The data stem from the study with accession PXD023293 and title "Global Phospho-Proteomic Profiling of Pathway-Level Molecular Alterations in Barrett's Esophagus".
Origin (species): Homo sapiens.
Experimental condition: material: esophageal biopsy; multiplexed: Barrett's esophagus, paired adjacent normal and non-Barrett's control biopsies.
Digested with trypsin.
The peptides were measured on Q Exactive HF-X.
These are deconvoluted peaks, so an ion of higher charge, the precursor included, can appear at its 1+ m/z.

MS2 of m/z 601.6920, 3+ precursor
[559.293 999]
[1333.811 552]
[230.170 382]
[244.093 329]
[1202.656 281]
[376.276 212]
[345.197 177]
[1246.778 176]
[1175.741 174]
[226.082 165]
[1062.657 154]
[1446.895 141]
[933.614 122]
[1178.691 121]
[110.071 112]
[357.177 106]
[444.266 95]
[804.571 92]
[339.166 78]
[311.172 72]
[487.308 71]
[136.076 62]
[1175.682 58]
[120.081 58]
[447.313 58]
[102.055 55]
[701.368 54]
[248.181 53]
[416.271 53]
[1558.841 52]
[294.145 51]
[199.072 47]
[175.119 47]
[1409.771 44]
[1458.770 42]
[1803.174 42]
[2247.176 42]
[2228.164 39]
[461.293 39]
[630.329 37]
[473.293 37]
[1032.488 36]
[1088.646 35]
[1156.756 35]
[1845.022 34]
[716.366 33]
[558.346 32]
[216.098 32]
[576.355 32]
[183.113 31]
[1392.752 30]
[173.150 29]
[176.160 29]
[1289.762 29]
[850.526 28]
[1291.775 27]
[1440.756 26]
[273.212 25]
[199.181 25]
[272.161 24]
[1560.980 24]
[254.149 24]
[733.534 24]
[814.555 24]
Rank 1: ENLISALEEAK[TMT6plex]K[TMT6plex]
P(correct): 99%
Modified residues: a TMT 6/10/11-plex tag on K11 and a TMT 6/10/11-plex tag on K12
Formula: C74[13C]8H141N17[15N]2O25
Error: -0.7 ppm
Intensity explained: 46%
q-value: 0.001
Species: Homo sapiens
Observed mass: 1802.054 Da
Marked peaks: 102.055 a1, 216.098 a2, 226.082 b2-H2O, 230.170 tag ion, 244.093 b2, 254.149 internal-ISA-H2O, 272.161 internal-ISA, 339.166 b3-H2O, 357.177 b3, 376.276 y1, 558.346 internal-EAK[TMT6plex], 733.534 y2, 804.571 y3, 933.614 y4, 1062.657 y5, 1175.741 y6, 1246.778 y7, 1333.811 y8, 1446.895 y9